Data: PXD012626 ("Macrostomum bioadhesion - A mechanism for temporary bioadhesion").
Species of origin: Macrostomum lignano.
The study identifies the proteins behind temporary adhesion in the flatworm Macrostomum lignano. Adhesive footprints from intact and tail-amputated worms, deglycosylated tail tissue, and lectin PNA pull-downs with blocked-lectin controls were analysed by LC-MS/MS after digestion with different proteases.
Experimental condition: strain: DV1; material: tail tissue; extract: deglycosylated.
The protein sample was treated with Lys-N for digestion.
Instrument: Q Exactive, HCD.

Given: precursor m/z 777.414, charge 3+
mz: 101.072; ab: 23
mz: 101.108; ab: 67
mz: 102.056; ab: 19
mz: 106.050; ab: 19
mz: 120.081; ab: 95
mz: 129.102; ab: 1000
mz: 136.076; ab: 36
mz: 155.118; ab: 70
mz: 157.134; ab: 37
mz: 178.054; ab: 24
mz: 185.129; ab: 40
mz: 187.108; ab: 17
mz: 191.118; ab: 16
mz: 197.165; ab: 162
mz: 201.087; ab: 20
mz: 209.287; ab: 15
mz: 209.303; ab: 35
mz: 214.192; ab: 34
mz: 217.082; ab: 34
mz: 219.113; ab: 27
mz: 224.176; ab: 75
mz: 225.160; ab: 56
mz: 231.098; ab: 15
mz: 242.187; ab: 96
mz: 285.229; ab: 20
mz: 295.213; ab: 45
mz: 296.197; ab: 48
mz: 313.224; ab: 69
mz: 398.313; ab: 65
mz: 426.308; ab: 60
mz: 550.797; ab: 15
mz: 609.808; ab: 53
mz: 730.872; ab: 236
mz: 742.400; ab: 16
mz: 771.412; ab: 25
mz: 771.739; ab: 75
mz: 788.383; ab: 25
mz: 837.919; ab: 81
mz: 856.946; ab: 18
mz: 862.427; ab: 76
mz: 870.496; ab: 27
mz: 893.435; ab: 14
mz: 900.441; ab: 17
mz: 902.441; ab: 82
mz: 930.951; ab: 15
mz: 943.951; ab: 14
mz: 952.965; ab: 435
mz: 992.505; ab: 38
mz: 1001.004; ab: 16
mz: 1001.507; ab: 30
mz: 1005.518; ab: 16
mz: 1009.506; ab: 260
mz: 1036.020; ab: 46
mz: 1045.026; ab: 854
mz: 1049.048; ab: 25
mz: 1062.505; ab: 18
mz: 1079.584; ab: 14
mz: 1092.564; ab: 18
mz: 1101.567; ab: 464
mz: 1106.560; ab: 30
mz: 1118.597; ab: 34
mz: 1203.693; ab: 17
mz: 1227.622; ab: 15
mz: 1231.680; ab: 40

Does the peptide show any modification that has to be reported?
No, none.

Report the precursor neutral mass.
2329.220 Da. Working: subtract the proton mass 1.00728 from the m/z, then multiply by 3.

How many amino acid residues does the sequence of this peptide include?
The peptide is 21 residues long.

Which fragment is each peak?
{"106.050": "y1+", "862.427": "y8+", "1062.505": "y10+", "609.808": "y11++", "730.872": "y13++", "788.383": "y14++", "837.919": "y15++", "902.441": "y16++", "952.965": "y17++", "1009.506": "y18++", "1045.026": "y19++", "1101.567": "y20++", "242.187": "b2+", "313.224": "b3+", "426.308": "b4+", "870.496": "b8+", "217.082": "y2-H2O+", "893.435": "y16-H2O++", "943.951": "y17-H2O++", "1036.020": "y19-H2O++", "1092.564": "y20-H2O++", "224.176": "b2-H2O+", "225.160": "b2-NH3+", "295.213": "b3-H2O+", "296.197": "b3-NH3+", "101.108": "a1+", "214.192": "a2+", "285.229": "a3+", "398.313": "a4+", "771.412": "precursor-H2O+++", "771.739": "precursor-NH3+++", "157.134": "int(LA-CO)", "185.129": "int(LA)", "201.087": "int(AE)", "231.098": "int(TE)", "102.056": "immonium E"}

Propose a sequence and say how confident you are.
KLAITEVDLERAESRLEAAES [near certain]

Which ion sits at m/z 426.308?
m/z 426.308 represents b4+, namely the first 4 residues (KLAI), charge 1+.

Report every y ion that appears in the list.
y1, y8, y10, y11, y13, y14, y15, y16, y17, y18, y19 and y20.

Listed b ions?
b2, b3, b4 and b8.